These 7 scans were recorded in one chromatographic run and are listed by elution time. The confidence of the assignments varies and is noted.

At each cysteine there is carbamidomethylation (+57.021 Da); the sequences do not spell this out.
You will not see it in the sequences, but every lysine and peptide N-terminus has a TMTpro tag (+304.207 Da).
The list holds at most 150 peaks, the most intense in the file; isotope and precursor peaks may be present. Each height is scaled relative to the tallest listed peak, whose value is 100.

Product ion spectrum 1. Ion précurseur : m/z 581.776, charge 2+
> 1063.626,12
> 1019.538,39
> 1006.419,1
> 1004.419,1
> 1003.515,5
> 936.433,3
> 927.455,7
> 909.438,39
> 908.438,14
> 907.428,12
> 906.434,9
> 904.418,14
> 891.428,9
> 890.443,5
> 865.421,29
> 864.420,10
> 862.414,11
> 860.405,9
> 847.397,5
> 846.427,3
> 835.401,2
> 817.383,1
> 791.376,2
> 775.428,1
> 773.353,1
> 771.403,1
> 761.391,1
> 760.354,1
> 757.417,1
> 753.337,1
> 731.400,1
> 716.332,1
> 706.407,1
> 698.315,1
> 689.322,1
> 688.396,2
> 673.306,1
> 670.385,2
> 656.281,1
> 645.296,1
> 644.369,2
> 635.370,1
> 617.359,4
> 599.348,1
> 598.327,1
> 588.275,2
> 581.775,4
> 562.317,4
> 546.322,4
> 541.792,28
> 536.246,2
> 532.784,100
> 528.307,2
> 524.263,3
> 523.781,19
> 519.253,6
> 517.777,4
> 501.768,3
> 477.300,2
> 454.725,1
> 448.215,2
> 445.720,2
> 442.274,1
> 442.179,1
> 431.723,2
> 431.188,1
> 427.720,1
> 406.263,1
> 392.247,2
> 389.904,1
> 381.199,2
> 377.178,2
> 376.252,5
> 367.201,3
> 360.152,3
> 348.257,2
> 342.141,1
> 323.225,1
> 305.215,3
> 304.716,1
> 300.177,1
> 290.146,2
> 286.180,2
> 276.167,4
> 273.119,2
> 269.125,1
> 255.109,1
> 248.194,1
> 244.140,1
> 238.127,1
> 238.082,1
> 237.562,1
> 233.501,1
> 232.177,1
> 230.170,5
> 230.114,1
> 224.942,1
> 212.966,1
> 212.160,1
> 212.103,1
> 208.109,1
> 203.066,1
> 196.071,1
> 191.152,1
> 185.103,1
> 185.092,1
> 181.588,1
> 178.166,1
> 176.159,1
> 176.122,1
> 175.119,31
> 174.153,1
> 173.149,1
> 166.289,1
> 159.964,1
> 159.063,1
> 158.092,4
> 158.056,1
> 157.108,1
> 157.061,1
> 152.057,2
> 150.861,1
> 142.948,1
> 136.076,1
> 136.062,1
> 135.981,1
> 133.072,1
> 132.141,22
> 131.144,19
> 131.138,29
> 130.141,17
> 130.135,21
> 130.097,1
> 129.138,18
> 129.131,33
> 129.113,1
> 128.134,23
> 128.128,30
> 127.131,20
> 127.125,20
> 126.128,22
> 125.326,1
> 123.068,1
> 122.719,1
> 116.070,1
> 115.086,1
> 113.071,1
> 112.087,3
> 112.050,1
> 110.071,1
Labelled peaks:
175.119: y1 +R
290.146: y2 +D
377.178: y3 +S
448.215: y4 +A
519.253: y5 +A
376.252: b1 +A
477.300: b2 +T
157.108: y1-H2O
158.092: y1-NH3
273.119: y2-NH3
360.152: y3-NH3
431.188: y4-NH3
588.275: y6-H3PO4
689.322: y7-H3PO4
546.322: b3-H3PO4
617.359: b4-H3PO4
688.396: b5-H3PO4
775.428: b6-H3PO4
348.257: a1
532.784: prec-H3PO4²⁺
581.775: prec²⁺
212.103: AAS-H2O internal
230.114: AAS internal
112.087: imm. R-NH3
129.113: imm. R
305.215: cleaved tag
126.128: reporter ion
127.125: reporter ion
127.131: reporter ion
128.128: reporter ion
128.134: reporter ion
129.131: reporter ion
129.138: reporter ion
130.135: reporter ion
130.141: reporter ion
131.138: reporter ion
131.144: reporter ion
132.141: reporter ion
176.122: y1 13C
Best match: ATS[+79.9663]AASDR (99%)
PTMs: phosphorylation on S3; Formula: C37[13C]7H77N12[15N]2O20P; Calculated mass: 1161.5352 Da; Share of listed intensity explained: 55%; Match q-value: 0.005; Protein: ARL14 effector protein (Arl14ep, Q8BIX3)

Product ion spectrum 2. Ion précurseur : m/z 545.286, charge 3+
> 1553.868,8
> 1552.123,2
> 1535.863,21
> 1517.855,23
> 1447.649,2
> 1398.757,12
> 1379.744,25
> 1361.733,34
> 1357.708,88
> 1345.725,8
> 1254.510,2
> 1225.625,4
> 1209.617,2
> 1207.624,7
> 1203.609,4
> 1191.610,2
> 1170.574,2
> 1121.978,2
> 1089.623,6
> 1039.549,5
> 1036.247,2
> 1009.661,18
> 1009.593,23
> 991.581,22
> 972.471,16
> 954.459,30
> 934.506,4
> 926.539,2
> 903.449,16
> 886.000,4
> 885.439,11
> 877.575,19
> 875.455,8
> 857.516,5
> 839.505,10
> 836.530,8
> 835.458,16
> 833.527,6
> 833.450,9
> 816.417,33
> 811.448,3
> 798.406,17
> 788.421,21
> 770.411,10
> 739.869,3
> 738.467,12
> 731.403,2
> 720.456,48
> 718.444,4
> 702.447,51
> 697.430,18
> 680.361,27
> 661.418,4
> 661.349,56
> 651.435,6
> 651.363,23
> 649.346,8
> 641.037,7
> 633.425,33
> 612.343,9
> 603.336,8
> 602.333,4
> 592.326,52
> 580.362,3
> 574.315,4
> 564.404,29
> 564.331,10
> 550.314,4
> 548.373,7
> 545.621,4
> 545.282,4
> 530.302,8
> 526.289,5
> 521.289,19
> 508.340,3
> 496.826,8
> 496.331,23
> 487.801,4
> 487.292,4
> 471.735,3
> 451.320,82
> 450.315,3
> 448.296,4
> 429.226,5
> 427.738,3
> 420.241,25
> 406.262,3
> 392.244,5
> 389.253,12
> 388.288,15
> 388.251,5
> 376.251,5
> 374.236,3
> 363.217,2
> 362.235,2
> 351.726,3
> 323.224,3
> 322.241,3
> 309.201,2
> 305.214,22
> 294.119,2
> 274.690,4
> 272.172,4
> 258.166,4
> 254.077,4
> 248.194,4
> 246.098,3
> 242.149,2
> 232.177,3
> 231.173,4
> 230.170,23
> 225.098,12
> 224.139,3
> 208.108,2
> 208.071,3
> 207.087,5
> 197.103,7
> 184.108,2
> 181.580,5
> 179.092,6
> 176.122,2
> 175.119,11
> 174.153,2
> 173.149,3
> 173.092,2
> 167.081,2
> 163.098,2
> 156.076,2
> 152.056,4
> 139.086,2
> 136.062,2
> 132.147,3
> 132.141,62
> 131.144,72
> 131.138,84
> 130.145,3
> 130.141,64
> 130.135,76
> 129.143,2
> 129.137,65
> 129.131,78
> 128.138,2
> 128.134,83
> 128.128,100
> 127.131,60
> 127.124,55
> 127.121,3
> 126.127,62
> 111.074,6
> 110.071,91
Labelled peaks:
451.320: y1 +K
564.404: y2 +L
731.403: y3 +S[+79.9663]
420.241: b1 +D
521.289: b2 +T
592.326: b3 +A
816.417: b5 +SH
903.449: b6 +S
633.425: y3-H3PO4
720.456: y4-H3PO4
857.516: y5-H3PO4
574.315: b3-H2O
661.349: b4-H2O
798.406: b5-H2O
885.439: b6-H2O
972.471: b7-H3PO4
392.244: a1
564.331: a3
788.421: a5
875.455: a6
545.282: prec³⁺
110.071: imm. H
305.214: cleaved tag
126.127: reporter ion
127.121: reporter ion
127.124: reporter ion
127.131: reporter ion
128.128: reporter ion
128.134: reporter ion
128.138: reporter ion
129.131: reporter ion
129.137: reporter ion
129.143: reporter ion
130.135: reporter ion
130.141: reporter ion
130.145: reporter ion
131.138: reporter ion
131.144: reporter ion
132.141: reporter ion
132.147: reporter ion
111.074: imm. H 13C
545.621: prec³⁺ 13C
Best match: DTASHSS[+79.9663]LK (85%); else DTASHS[+79.9663]SLK (5%); else DTAS[+79.9663]HSSLK (5%)
PTMs: phosphorylation on S7; Formula: C54[13C]14H115N14[15N]4O25P; Calculated mass: 1632.8369 Da; Share of listed intensity explained: 62%; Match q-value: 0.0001; Protein: ARF GTPase-activating protein GIT2 (Git2, Q9JLQ2)

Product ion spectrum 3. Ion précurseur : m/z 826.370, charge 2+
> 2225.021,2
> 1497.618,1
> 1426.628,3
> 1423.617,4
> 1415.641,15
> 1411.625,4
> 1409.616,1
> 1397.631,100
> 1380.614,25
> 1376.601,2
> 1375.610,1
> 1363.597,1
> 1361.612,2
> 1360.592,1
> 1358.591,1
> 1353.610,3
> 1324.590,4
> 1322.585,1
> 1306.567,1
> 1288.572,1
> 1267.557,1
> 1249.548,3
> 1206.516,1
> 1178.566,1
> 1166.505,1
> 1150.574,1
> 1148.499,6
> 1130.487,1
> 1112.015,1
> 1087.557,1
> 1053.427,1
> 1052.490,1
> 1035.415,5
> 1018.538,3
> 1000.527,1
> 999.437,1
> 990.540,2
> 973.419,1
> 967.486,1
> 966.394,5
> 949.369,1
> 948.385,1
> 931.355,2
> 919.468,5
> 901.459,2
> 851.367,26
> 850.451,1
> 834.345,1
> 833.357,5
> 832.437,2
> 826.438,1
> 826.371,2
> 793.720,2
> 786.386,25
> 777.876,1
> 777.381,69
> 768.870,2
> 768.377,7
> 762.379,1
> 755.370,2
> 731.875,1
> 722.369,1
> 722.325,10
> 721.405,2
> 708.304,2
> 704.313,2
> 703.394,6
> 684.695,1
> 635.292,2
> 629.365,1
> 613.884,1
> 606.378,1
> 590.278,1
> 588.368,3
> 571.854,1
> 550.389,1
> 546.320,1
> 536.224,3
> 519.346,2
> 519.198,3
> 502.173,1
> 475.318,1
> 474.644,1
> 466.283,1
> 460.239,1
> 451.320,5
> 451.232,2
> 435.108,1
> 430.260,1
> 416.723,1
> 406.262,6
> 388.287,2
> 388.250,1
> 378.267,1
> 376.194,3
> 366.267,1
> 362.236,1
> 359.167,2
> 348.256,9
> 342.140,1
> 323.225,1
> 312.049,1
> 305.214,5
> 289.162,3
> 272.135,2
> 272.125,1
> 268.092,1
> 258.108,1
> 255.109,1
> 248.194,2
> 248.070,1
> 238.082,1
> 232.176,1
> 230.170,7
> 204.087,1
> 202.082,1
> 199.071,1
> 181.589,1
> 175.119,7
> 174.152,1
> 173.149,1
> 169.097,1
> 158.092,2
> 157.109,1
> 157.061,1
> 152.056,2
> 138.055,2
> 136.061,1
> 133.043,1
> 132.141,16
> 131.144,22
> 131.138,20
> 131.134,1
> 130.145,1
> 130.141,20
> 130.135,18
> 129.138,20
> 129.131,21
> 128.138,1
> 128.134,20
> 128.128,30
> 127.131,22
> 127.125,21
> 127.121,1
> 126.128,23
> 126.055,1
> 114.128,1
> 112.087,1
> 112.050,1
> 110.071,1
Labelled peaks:
175.119: y1 +R
289.162: y2 +N
376.194: y3 +S
536.224: y4 +C
635.292: y5 +V
722.325: y6 +S
851.367: y7 +E
966.394: y8 +D
406.262: b1 +T
519.346: b2 +L
157.109: y1-H2O
158.092: y1-NH3
272.135: y2-NH3
359.167: y3-NH3
519.198: y4-NH3
704.313: y6-H2O
833.357: y7-H2O
834.345: y7-NH3
948.385: y8-H2O
949.369: y8-NH3
1035.415: y9-H3PO4
1148.499: y10-H3PO4
588.368: b3-H3PO4
703.394: b4-H3PO4
832.437: b5-H3PO4
919.468: b6-H3PO4
999.437: b6-H2O
1018.538: b7-H3PO4
1178.566: b8-H3PO4
378.267: a1
777.381: prec-H3PO4²⁺
826.371: prec²⁺
202.082: SN internal
248.070: CS internal
112.087: imm. R-NH3
133.043: imm. C(cam)
305.214: cleaved tag
126.128: reporter ion
127.121: reporter ion
127.125: reporter ion
127.131: reporter ion
128.128: reporter ion
128.134: reporter ion
128.138: reporter ion
129.131: reporter ion
129.138: reporter ion
130.135: reporter ion
130.141: reporter ion
130.145: reporter ion
131.134: reporter ion
131.138: reporter ion
131.144: reporter ion
132.141: reporter ion
777.876: prec-H3PO4²⁺ 13C
Best match: TLS[+79.9663]DESVCSNR (99%)
PTMs: phosphorylation on S3; Formula: C56[13C]7H108N17[15N]2O28PS; Calculated mass: 1650.7245 Da; Share of listed intensity explained: 61%; Protein: Signal-induced proliferation-associated 1-like protein 2 (Sipa1l2, Q80TE4)

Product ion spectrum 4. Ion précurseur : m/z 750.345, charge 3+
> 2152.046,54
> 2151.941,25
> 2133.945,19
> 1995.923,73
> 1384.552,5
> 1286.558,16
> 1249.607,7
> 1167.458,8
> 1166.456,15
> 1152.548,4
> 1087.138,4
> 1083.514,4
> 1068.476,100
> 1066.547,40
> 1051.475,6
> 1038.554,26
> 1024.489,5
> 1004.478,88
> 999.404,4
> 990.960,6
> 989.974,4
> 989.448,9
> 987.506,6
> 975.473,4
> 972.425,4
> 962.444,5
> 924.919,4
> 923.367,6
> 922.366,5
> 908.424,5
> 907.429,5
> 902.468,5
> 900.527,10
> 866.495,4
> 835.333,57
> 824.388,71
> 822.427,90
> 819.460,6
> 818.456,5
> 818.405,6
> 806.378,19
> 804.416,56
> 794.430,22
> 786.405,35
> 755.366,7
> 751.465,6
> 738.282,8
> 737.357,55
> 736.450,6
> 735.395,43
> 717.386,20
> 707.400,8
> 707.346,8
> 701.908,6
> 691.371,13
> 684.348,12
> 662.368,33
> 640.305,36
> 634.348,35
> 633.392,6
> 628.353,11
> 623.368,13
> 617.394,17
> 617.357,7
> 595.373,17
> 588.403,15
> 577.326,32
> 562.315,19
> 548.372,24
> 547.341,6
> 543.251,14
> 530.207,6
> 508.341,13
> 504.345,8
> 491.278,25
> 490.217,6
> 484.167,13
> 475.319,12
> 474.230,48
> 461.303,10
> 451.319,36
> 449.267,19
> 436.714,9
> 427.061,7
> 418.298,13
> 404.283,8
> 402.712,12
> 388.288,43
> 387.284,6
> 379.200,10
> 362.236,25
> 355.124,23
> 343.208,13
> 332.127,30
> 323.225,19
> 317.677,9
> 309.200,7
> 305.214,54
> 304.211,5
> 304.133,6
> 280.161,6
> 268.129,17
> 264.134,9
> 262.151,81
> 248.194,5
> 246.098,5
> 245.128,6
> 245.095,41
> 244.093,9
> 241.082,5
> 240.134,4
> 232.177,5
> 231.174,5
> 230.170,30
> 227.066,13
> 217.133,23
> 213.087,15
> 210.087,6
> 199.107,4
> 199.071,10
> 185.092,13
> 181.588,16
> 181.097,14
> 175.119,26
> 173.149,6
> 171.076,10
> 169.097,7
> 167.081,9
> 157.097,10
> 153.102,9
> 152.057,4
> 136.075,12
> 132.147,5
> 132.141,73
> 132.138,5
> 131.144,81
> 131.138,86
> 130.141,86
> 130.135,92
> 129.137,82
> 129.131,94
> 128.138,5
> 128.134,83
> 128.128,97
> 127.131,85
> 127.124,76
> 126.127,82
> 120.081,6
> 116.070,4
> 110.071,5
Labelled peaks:
451.319: y1 +K
717.386: y3 +S[+79.9663]V
804.416: y4 +S
402.712: y4²⁺
634.348: b3 +MTP
691.371: b4 +G
786.405: y4-H2O
305.214: cleaved tag
126.127: reporter ion
127.124: reporter ion
127.131: reporter ion
128.128: reporter ion
128.134: reporter ion
128.138: reporter ion
129.131: reporter ion
129.137: reporter ion
130.135: reporter ion
130.141: reporter ion
131.138: reporter ion
131.144: reporter ion
132.138: reporter ion
132.141: reporter ion
132.147: reporter ion
Best match: MTPGMVS[+79.9663]ENNSS[+79.9663]VK (70%); else MTPGMVSENNS[+79.9663]S[+79.9663]VK (15%); else MTPGMVS[+79.9663]ENNS[+79.9663]SVK (5%)
Protein: Olfactory receptor MOR162-1 (Or8b57, Q8VG90)

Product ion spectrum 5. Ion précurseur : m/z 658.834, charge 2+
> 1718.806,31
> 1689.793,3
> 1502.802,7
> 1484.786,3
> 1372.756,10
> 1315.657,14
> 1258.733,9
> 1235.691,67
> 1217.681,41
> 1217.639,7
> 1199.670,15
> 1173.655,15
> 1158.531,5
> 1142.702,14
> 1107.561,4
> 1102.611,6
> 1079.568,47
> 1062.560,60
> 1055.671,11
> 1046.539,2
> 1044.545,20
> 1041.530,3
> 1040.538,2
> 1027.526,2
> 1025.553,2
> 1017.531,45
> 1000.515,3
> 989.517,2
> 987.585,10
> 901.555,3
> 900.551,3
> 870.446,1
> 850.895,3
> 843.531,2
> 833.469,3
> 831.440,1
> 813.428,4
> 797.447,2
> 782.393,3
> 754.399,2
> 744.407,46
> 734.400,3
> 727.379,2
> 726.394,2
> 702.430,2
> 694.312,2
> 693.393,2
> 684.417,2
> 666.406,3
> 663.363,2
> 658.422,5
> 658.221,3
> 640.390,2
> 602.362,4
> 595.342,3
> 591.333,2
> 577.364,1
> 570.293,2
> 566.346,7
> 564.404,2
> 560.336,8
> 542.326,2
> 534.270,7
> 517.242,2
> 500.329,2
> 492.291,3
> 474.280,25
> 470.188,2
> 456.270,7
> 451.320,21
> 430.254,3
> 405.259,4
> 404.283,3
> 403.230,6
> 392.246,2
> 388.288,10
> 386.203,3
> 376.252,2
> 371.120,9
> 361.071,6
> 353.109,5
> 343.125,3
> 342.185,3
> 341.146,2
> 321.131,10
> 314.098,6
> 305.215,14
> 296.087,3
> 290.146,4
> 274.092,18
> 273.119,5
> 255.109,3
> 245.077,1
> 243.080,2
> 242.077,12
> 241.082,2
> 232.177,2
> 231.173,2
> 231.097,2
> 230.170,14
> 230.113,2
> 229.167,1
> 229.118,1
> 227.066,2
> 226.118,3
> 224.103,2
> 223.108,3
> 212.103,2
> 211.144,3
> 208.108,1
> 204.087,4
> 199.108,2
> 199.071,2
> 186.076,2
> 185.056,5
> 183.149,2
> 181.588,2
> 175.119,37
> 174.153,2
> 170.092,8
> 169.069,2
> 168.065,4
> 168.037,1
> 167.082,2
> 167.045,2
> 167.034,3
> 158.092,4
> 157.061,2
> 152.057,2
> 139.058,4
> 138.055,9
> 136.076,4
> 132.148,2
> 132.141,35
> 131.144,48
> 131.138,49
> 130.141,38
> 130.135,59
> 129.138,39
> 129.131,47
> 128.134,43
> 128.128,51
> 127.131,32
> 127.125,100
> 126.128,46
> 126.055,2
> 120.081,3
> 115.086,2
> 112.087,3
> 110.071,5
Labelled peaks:
175.119: y1 +R
290.146: y2 +D
403.230: y3 +L
534.270: y4 +M
744.407: y6 +PL
1027.526: b6
158.092: y1-NH3
273.119: y2-NH3
386.203: y3-NH3
517.242: y4-NH3
726.394: y6-H2O
727.379: y6-NH3
813.428: y7-H3PO4
112.087: imm. R-NH3
305.215: cleaved tag
126.128: reporter ion
127.125: reporter ion
127.131: reporter ion
128.128: reporter ion
128.134: reporter ion
129.131: reporter ion
129.138: reporter ion
130.135: reporter ion
130.141: reporter ion
131.138: reporter ion
131.144: reporter ion
132.141: reporter ion
132.148: reporter ion
Best match: TS[+79.9663]PLMLDR (85%)
PTMs: phosphorylation on S2; Formula: C47[13C]7H95N12[15N]2O19PS; Calculated mass: 1315.6532 Da; Share of listed intensity explained: 47%; Protein: Serine/arginine repetitive matrix protein 2 (Srrm2, Q8BTI8)

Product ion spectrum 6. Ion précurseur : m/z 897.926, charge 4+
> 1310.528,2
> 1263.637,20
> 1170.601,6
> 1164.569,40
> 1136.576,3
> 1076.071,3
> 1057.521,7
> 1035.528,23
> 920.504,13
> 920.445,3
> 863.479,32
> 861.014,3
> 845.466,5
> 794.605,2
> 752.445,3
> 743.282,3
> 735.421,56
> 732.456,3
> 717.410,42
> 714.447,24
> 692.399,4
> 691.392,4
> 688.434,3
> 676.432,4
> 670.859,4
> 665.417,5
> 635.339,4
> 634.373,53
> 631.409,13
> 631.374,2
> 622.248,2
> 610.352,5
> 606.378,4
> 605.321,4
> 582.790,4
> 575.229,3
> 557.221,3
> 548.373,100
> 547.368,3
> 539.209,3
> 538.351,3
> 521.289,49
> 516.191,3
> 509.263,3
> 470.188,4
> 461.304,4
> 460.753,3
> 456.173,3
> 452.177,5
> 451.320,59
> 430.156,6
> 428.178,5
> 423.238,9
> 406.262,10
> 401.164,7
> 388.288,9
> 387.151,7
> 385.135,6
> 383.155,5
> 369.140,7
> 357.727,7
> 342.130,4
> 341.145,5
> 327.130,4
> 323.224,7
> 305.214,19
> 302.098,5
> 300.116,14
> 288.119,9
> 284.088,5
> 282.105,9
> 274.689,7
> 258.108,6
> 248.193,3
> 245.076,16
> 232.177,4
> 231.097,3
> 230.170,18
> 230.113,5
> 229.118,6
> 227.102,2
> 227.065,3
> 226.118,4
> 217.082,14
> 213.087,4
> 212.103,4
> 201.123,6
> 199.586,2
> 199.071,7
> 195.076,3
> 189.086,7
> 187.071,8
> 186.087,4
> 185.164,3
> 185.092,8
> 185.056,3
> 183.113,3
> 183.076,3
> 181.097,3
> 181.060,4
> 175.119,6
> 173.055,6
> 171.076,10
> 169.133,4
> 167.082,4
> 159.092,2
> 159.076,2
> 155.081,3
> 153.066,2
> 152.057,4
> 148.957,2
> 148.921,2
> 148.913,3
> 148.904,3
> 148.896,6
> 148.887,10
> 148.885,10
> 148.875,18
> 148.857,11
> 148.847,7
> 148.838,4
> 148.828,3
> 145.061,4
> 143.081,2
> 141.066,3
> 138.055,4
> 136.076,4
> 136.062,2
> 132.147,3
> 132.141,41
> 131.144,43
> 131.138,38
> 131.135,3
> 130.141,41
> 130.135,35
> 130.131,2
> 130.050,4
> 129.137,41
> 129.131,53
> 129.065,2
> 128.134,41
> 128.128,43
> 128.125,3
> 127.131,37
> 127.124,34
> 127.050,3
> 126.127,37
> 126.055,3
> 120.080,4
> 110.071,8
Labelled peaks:
451.320: y1 +K
548.373: y2 +P
274.689: y2²⁺
406.262: b1 +T
521.289: b2 +D
634.373: b3 +L
735.421: b4 +T
863.479: b5 +Q
920.504: b6 +G
1035.528: b7 +D
1164.569: b8 +E
1263.637: b9 +V
631.409: y3-H3PO4
732.456: y4-H3PO4
717.410: b4-H2O
845.466: b5-H2O
606.378: a3
1136.576: a8
129.065: AG internal
145.061: GD-CO internal
159.076: GE-CO internal
171.076: TS-H2O internal
173.055: GD internal
186.087: QG internal
187.071: GE internal
189.086: TS internal
199.071: DT-H2O internal
201.123: DL-CO internal
212.103: TQ-H2O internal
213.087: ET-H2O internal
217.082: DT internal
227.065: DE-H2O internal
229.118: DL internal
230.113: TQ internal
231.097: ET internal
245.076: DE internal
258.108: EAG internal
284.088: GDE-H2O internal
288.119: SEA internal
302.098: GDE internal
387.151: EAGE internal
401.164: GDEV internal
430.156: QGDE internal
305.214: cleaved tag
126.127: reporter ion
127.124: reporter ion
127.131: reporter ion
128.125: reporter ion
128.128: reporter ion
128.134: reporter ion
129.131: reporter ion
129.137: reporter ion
130.131: reporter ion
130.135: reporter ion
130.141: reporter ion
131.135: reporter ion
131.138: reporter ion
131.144: reporter ion
132.141: reporter ion
132.147: reporter ion
Best match: TDLTQGDEVIDTTSEAGETSSTSETT[+79.9663]PK (70%)

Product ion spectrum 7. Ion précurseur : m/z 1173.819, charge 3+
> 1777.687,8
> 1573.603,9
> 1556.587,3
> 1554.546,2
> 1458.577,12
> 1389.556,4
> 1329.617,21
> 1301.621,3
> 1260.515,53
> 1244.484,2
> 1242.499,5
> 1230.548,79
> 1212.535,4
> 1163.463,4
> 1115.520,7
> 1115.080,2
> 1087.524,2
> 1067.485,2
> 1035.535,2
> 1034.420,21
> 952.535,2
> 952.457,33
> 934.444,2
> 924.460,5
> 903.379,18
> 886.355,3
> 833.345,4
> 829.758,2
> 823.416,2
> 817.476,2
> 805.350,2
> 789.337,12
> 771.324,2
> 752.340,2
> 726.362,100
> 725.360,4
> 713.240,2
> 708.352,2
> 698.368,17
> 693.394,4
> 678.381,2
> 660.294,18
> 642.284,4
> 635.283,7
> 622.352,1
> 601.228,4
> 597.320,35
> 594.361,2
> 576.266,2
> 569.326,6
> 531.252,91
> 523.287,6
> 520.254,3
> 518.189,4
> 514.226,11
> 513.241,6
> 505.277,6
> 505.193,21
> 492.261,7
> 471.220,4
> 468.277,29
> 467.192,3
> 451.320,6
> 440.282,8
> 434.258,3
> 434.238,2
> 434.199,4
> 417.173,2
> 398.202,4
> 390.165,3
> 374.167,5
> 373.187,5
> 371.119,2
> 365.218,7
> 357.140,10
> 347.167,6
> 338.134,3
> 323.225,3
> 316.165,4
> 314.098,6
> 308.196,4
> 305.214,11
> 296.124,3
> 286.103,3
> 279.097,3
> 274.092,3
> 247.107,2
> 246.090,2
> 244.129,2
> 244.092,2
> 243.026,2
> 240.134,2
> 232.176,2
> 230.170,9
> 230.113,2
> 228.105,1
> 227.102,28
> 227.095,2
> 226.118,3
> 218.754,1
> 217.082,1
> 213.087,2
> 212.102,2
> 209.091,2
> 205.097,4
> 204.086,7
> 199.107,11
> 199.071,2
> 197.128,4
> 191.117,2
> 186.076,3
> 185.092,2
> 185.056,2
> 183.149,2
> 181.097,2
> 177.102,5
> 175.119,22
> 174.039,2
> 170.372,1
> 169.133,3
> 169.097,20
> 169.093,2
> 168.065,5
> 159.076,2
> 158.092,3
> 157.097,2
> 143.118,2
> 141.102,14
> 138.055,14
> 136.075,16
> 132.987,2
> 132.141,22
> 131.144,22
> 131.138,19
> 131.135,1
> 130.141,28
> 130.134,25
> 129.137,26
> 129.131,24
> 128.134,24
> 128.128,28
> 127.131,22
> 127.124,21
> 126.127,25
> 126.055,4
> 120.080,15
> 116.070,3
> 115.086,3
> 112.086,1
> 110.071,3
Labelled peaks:
175.119: y1 +R
347.167: y3 +GD
434.199: y4 +S
531.252: y5 +P
660.294: y6 +E
789.337: y7 +E
903.379: y8 +N
1034.420: y9 +M
1163.463: y10 +E
1260.515: y11 +P
1389.556: y12 +E
468.277: b1 +Y
597.320: b2 +E
726.362: b3 +E
823.416: b4 +P
952.457: b5 +E
1115.520: b6 +Y
1230.548: b7 +D
1329.617: b8 +V
158.092: y1-NH3
417.173: y4-NH3
209.091: y4-NH3²⁺
513.241: y5-H2O
514.226: y5-NH3
642.284: y6-H2O
771.324: y7-H2O
886.355: y8-NH3
1242.499: y11-H2O
1458.577: y13-H3PO4
1573.603: y14-H3PO4
1777.687: y16-H3PO4
708.352: b3-H2O
934.444: b5-H2O
1212.535: b7-H2O
440.282: a1
569.326: a2
698.368: a3
924.460: a5
1087.524: a6
1301.621: a8
141.102: PA-CO internal
157.097: PS-CO internal
169.097: PA internal
169.133: VP-CO internal
177.102: FG-CO internal
185.092: PS internal
197.128: VP internal
199.107: EP-CO internal
205.097: FG internal
227.102: EP internal
244.092: NE internal
246.090: MN internal
279.097: YD internal
316.165: PAF internal
357.140: PSGD internal
373.187: PAFG internal
390.165: PEY internal
467.192: FGFD internal
505.193: PEYD internal
520.254: PAFGF internal
601.228: PEMNE internal
635.283: PAFGFD internal
112.086: imm. R-NH3
120.080: imm. F
136.075: imm. Y
305.214: cleaved tag
126.127: reporter ion
127.124: reporter ion
127.131: reporter ion
128.128: reporter ion
128.134: reporter ion
129.131: reporter ion
129.137: reporter ion
130.134: reporter ion
130.141: reporter ion
131.135: reporter ion
131.138: reporter ion
131.144: reporter ion
132.141: reporter ion
228.105: EP internal 13C
Best match: YEEPEYDVPAFGFDS[+79.9663]EPEMNEEPSGDR (99%)
PTMs: phosphorylation on S15; Formula: C144[13C]7H213N32[15N]2O59PS; Calculated mass: 3518.4346 Da; Share of listed intensity explained: 84%; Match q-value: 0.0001; Protein: SH3 and PX domain-containing protein 2A (Sh3pxd2a, O89032)

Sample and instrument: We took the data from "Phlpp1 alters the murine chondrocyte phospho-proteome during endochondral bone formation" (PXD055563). The biological source of the sample is Mus musculus. Sample conditions: material: chondrocytes; extract: phosphopeptide enriched (Fe-NTA); fraction: 05. The digest was prepared with trypsin. Mass spectrometer used: Orbitrap Fusion Lumos.